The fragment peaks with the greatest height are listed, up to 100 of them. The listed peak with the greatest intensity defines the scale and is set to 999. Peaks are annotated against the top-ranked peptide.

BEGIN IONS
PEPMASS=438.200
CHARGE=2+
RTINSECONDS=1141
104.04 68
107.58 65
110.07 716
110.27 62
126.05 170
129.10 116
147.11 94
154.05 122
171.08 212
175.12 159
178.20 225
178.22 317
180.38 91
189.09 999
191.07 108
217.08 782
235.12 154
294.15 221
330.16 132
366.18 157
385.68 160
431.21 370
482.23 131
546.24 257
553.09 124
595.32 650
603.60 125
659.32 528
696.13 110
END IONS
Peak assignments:
- Imm-H, 110.07
- y1-18, 129.10
- y1, 147.11
- a2, 189.09
- b2, 217.08
- y2, 294.15
- b3, 330.16
- internal LDH, 366.18
- y6-18(2+), 385.68
- y3, 431.21
- y4-64, 482.23
- y4, 546.24
- y5-64, 595.32
- y5, 659.32
Leading candidate: SELDHM(ox)K
Match confidence: 99%
Elemental formula: C35H58N10O14S | Matched intensity: 72% | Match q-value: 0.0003 | Measured neutral mass: 874.385 Da

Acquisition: The specimen is from Macaca mulatta. The sample was digested using trypsin. Which instrument and fragmentation? Orbitrap Fusion Lumos and HCD.